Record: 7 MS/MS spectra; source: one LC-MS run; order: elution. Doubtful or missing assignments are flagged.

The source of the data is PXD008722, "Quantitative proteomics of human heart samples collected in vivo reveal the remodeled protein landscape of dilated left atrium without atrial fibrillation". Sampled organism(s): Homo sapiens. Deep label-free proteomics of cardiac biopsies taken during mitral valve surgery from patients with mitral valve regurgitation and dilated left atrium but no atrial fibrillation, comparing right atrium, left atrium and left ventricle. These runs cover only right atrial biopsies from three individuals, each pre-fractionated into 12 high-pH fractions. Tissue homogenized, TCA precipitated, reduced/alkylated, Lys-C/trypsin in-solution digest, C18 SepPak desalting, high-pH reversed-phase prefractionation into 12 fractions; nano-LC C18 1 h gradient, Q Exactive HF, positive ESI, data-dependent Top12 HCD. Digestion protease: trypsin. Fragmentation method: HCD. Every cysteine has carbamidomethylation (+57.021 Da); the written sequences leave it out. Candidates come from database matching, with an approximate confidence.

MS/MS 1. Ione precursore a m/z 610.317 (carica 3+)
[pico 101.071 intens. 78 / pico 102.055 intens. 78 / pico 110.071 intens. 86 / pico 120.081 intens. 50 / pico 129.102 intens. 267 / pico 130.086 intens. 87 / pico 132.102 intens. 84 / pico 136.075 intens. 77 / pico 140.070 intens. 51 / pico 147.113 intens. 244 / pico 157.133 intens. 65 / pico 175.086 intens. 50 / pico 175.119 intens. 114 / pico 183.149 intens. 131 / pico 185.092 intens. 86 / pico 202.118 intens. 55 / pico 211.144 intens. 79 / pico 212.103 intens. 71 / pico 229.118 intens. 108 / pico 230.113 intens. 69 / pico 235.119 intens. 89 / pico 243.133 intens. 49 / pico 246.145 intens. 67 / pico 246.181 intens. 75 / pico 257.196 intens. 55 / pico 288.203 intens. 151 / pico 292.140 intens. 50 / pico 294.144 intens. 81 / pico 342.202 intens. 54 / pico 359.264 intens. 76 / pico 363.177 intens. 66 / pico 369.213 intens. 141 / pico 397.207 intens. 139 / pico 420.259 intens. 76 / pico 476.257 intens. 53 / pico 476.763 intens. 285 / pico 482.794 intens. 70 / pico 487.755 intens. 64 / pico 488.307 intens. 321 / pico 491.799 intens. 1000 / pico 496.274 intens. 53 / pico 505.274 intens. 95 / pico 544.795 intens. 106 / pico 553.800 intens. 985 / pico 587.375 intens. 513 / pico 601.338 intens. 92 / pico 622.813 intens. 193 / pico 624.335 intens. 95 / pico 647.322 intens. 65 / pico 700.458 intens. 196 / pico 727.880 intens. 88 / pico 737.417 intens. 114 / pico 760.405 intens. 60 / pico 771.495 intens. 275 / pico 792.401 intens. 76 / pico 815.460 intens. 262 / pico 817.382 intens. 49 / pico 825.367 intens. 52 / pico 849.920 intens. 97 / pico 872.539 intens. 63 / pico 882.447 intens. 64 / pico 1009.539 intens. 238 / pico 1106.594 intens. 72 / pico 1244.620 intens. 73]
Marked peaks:
ion	m/z
y1 +L	132.102
y2 +N	246.145
b2 +KK	257.196
b2²⁺	129.102
b3 +Y	420.259
b6 +PYW[Oxidation]	882.447
b9 +PHQ	1244.620
b9²⁺	622.813
b11²⁺ +PI	727.880
b12²⁺ +E	792.401
y2-NH3	229.118
b3-NH3²⁺	202.118
immonium Q	101.071
immonium E	102.055
immonium H	110.071
immonium Y	136.075
Assignment: KKYPYW[Oxidation]PHQPIENL
Probability: 0.65
Close rivals: KKYP[Oxidation]YWPHQPIENL [0.10]
These differ only in where the modification sits.

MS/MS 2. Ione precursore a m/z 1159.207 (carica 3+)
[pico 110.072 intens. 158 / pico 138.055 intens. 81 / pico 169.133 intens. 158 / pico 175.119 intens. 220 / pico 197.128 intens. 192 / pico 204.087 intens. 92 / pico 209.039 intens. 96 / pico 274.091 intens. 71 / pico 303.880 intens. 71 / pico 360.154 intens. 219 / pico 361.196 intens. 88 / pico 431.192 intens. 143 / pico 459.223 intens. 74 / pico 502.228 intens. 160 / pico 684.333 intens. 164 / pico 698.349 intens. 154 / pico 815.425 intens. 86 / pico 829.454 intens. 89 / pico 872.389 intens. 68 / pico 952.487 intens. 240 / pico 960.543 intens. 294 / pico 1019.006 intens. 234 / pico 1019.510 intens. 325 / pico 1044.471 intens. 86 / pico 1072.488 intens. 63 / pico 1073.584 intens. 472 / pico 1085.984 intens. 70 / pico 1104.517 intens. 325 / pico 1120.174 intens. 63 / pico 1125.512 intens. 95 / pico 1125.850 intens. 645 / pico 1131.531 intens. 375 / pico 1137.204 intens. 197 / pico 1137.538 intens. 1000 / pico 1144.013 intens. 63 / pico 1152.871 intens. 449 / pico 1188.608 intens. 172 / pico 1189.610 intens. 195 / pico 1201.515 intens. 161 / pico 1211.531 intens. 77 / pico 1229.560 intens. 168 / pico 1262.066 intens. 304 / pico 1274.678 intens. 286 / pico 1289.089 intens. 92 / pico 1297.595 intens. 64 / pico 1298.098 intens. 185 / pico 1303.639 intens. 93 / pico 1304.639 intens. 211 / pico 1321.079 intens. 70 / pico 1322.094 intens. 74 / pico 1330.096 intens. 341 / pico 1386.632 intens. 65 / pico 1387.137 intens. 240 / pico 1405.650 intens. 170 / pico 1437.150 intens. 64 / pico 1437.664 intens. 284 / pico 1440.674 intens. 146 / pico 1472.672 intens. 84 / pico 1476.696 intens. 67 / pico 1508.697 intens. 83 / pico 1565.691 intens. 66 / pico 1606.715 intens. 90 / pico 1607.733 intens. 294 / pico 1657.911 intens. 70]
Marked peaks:
ion	m/z
y1 +R	175.119
y2 +W	361.196
y9	1073.584
y10 +D	1188.608
y11 +D	1303.639
y14 +GMD	1606.715
y15²⁺ +H	872.389
y24²⁺	1330.096
y25²⁺ +L	1386.632
y26²⁺ +T	1437.150
y27²⁺ +A	1472.672
y29²⁺ +DA	1565.691
y31³⁺ +PF	1125.512
b2 +VP	197.128
b4 +FD	459.223
b8	815.425
b9 +H	952.487
b21²⁺	1085.984
y19-H2O²⁺	1072.488
y24-H2O²⁺	1321.079
y27-CH4SO²⁺	1440.674
b7-H2O	684.333
a2	169.133
precursor-CH4SO³⁺	1137.204
precursor-NH3³⁺	1152.871
internal PFD	360.154
internal PFDA	431.192
internal PFDAA	502.228
immonium H	110.072
y31³⁺ iso1	1125.850
precursor-CH4SO³⁺ iso1	1137.538
y10 iso1	1189.610
y11 iso1	1304.639
y25²⁺ iso1	1387.137
Assignment: VPFDAATLHTSTAM[Oxidation]AAQ[Deamidated]HGMDDDGTGQKQIWR as its M+2 isotope
Probability: 0.90

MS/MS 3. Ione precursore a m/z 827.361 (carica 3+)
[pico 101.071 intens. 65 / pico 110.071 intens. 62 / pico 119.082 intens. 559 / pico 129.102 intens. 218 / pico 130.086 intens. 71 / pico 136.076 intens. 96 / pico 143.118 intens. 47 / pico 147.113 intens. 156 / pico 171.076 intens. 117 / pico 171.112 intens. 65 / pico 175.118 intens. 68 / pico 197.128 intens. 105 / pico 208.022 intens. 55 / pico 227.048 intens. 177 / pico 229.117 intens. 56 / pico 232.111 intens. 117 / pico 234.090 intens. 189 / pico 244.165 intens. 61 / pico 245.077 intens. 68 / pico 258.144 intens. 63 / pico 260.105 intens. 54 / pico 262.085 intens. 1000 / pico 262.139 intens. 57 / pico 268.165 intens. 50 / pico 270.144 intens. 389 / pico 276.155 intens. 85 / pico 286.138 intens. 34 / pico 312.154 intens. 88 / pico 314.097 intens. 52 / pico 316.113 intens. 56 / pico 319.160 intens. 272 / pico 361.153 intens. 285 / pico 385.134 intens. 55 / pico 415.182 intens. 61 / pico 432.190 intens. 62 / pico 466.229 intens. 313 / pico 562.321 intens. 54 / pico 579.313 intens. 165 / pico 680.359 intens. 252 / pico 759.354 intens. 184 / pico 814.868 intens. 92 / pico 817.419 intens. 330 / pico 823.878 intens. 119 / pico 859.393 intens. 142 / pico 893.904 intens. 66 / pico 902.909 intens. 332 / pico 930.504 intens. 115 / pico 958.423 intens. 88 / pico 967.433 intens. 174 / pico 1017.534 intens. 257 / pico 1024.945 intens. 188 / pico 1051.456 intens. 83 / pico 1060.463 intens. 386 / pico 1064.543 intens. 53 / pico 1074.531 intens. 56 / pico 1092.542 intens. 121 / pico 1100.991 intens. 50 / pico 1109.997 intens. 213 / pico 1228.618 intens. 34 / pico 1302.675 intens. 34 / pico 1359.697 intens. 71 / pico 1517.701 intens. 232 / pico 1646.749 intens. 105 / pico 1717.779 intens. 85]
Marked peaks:
ion	m/z
y1 +K	147.113
y2 +D	262.139
y3 +G	319.160
y4 +F	466.229
y5 +L	579.313
y6 +T	680.359
y7 +H	817.419
y8 +L	930.504
y9 +S	1017.534
y13	1517.701
y13²⁺	759.354
y14 +E	1646.749
y14²⁺	823.878
y15 +A	1717.779
y15²⁺	859.393
y16²⁺ +S	902.909
y17²⁺ +E	967.433
y18²⁺ +D	1024.945
y19²⁺ +A	1060.463
y20²⁺ +V	1109.997
b2 +TC	262.085
b3 +V	361.153
b4 +A	432.190
y1-H2O	129.102
y1-NH3	130.086
y14-H2O²⁺	814.868
y16-H2O²⁺	893.904
y17-H2O²⁺	958.423
y19-H2O²⁺	1051.456
y20-H2O²⁺	1100.991
a2	234.090
internal VA-CO	143.118
internal VA	171.112
internal CV-CO	232.111
internal DE	245.077
internal CV	260.105
internal VAD	286.138
internal ADE	316.113
internal SAEN[Ammonia-loss]	385.134
internal VADE	415.182
immonium H	110.071
Assignment: TCVADESAEN[Ammonia-loss]CDKSLHTLFGDK
Probability: 0.70

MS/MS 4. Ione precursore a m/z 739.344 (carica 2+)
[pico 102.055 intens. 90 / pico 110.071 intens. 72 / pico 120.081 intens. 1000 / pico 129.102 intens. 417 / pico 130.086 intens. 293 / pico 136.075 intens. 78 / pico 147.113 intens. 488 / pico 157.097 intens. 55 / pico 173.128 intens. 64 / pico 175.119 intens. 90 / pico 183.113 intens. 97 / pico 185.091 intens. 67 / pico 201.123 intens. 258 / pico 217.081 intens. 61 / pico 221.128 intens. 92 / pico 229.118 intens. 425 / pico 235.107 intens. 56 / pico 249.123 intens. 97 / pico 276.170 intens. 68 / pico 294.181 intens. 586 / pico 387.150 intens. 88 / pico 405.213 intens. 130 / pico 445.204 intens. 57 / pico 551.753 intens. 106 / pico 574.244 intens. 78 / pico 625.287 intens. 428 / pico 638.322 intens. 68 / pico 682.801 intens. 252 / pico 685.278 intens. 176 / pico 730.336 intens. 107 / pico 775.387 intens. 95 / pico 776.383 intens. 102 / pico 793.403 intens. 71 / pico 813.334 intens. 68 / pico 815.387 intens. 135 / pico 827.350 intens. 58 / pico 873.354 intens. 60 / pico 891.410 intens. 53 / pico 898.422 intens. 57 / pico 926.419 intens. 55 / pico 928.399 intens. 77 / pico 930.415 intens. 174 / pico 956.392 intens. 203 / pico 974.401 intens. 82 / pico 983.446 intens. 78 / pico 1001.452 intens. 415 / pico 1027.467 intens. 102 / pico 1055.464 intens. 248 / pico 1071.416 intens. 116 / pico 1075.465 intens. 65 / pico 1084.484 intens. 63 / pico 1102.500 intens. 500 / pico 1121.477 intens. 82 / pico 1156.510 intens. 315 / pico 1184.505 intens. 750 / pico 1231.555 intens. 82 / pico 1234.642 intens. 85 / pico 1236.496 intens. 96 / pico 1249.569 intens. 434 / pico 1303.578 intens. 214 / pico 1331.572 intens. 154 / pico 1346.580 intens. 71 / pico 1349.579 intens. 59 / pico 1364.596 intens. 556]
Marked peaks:
ion	m/z
y1 +K	147.113
y2 +F	294.181
y6	793.403
y7 +D[Cation:Na]	930.415
y8 +A	1001.452
y9 +T	1102.500
y9²⁺	551.753
y10 +F	1249.569
y10²⁺	625.287
y11 +D	1364.596
y11²⁺	682.801
b2 +ID	229.118
b6	685.278
b7 +Q	813.334
b8 +I	926.419
b9 +E	1055.464
b10 +E	1184.505
b11 +F	1331.572
y1-H2O	129.102
y1-NH3	130.086
y2-H2O	276.170
y3-H2O	405.213
y6-NH3	776.383
y8-H2O	983.446
y9-H2O	1084.484
y10-H2O	1231.555
y11-H2O	1346.580
a2	201.123
a8	898.422
a9	1027.467
a10	1156.510
a11	1303.578
precursor-H2O²⁺	730.336
internal FT-CO	221.128
internal FT	249.123
immonium E	102.055
immonium F	120.081
Assignment: IDFTADQIEEFK and a sodium ion in place of a proton (+21.982 Da), position not fixed by the fragments
Probability: 0.90

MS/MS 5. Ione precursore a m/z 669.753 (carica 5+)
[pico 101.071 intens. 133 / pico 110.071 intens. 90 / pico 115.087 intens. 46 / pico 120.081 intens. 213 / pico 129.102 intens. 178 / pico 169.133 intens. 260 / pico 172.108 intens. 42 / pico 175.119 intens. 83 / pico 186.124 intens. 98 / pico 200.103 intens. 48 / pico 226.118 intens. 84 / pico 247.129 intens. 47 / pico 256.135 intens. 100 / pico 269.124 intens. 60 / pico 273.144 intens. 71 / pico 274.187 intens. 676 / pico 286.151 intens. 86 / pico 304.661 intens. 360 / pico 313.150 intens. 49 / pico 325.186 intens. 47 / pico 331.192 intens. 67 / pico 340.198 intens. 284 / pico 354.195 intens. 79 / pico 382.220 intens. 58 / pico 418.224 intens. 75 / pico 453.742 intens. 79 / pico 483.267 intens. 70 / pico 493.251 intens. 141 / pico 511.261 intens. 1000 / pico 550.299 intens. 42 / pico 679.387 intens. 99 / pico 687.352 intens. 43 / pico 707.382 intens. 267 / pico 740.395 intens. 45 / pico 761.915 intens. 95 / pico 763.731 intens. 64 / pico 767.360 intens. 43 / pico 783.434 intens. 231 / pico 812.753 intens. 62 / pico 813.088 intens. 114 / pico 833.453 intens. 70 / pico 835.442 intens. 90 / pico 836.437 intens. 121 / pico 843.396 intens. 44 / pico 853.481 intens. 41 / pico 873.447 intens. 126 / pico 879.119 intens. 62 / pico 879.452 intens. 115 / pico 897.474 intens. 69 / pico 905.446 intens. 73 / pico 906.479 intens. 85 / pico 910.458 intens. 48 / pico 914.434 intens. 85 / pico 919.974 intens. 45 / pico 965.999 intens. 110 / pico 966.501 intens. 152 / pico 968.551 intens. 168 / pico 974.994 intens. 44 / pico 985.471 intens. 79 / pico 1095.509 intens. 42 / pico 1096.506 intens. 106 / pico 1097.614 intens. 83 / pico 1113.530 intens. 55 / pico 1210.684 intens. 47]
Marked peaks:
ion	m/z
y1 +R	175.119
y2 +V	274.187
y7	783.434
y9 +GK	968.551
y11 +LE	1210.684
y14²⁺ +PSQ	761.915
y17²⁺ +EAA	897.474
y18²⁺ +H	965.999
y22³⁺	763.731
y23³⁺ +F	812.753
y24³⁺ +A	836.437
y25³⁺ +Q	879.119
b2 +ER	286.151
b4 +PQ	511.261
b4²⁺	256.135
b5²⁺ +P	304.661
b6 +V	707.382
b6²⁺	354.195
b7 +Q	835.442
b7²⁺	418.224
b8 +A	906.479
b8²⁺	453.742
b17²⁺	910.458
b2-NH3	269.124
b4-H2O	493.251
b4-H2O²⁺	247.129
a4	483.267
a6	679.387
internal QA-CO	172.108
internal GK	186.124
internal QA	200.103
internal PQ	226.118
internal PSQ	313.150
internal QPV	325.186
internal RPQ	382.220
internal PQPVQ	550.299
immonium Q	101.071
immonium H	110.071
immonium F	120.081
y23³⁺ iso1	813.088
y25³⁺ iso1	879.452
y18²⁺ iso1	966.501
Assignment: ERPQPVQAFSSALHEAAPSQLEGKLPSPDVR as its M+3 isotope
Probability: 0.99

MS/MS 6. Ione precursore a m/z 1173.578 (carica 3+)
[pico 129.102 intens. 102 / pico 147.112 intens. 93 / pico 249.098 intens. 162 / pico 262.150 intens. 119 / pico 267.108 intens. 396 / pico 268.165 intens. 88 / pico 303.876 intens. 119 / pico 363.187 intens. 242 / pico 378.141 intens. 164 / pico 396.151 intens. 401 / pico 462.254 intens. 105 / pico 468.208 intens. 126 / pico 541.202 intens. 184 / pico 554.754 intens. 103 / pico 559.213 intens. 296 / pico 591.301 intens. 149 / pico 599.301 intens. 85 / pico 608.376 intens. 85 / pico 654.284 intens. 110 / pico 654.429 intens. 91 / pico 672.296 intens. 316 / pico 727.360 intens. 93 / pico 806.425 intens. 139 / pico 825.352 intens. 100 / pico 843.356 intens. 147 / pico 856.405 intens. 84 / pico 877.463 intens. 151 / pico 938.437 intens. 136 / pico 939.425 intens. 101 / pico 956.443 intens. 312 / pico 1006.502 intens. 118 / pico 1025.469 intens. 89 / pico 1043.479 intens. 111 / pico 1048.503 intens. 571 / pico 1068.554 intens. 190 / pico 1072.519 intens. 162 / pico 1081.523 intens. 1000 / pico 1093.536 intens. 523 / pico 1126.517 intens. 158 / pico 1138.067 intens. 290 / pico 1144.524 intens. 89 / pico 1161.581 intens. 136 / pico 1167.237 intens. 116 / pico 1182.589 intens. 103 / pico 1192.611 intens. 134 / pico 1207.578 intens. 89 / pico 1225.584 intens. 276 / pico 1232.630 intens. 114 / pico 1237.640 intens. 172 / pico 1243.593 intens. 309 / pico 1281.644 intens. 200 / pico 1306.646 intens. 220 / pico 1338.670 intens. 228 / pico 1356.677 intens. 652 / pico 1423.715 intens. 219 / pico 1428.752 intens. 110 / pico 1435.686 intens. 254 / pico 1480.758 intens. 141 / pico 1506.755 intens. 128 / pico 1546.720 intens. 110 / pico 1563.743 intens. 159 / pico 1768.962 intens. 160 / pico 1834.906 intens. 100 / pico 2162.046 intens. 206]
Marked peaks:
ion	m/z
y1 +K	147.112
y3 +SE	363.187
y4 +V	462.254
y5 +E	591.301
y7 +SK	806.425
y8 +A	877.463
y9 +E	1006.502
y10 +S	1093.536
y11 +V	1192.611
y12 +N	1306.646
y13 +E	1435.686
y14 +Q	1563.743
y17 +GTL	1834.906
y20 +PTE	2162.046
y20²⁺	1081.523
y21²⁺ +L	1138.067
y24²⁺ +STV	1281.644
y27²⁺ +GNL	1423.715
b2 +EH	267.108
b3 +E	396.151
b4 +Y	559.213
b5 +L	672.296
b7 +GN	843.356
b8 +L	956.443
b9 +S	1043.479
b10 +T	1144.524
b11 +V	1243.593
b12 +L	1356.677
y1-H2O	129.102
y14-NH3	1546.720
y20-H2O²⁺	1072.519
b2-H2O	249.098
b3-H2O	378.141
b4-H2O	541.202
b5-H2O	654.284
b7-H2O	825.352
b8-H2O	938.437
b8-NH3	939.425
b9-H2O	1025.469
b10-H2O	1126.517
b11-H2O	1225.584
b12-H2O	1338.670
precursor-H2O³⁺	1167.237
internal PTEGTL	599.301
Assignment: EHEYLGNLSTVLPTEGTLQENVSEASKEVSEK as its M+1 isotope
Probability: 0.99

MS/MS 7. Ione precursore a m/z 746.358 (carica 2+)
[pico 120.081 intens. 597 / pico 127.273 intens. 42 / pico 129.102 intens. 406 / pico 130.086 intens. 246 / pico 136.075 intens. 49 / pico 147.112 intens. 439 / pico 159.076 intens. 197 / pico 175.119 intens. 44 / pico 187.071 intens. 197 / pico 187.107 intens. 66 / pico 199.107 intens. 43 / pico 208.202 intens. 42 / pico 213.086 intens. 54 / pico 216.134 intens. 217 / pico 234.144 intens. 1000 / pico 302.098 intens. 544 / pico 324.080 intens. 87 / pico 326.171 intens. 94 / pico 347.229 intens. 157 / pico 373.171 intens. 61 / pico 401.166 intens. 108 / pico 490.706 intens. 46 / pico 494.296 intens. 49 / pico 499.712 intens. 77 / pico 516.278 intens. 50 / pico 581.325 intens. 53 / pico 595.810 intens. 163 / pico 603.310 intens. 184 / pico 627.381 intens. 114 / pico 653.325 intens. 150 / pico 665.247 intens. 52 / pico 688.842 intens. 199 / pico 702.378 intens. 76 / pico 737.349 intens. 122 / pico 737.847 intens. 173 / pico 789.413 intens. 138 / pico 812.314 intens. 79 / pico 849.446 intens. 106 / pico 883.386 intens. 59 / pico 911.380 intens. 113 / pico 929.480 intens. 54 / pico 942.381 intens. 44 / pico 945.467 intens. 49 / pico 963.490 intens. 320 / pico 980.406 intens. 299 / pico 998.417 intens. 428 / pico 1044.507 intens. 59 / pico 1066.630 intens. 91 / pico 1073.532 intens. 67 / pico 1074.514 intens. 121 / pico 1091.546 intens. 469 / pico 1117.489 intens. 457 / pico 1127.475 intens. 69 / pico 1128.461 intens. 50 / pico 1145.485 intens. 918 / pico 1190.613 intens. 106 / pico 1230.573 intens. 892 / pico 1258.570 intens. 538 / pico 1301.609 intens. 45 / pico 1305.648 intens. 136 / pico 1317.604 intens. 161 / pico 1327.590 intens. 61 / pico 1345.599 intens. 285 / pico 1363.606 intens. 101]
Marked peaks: none
Assignment: unknown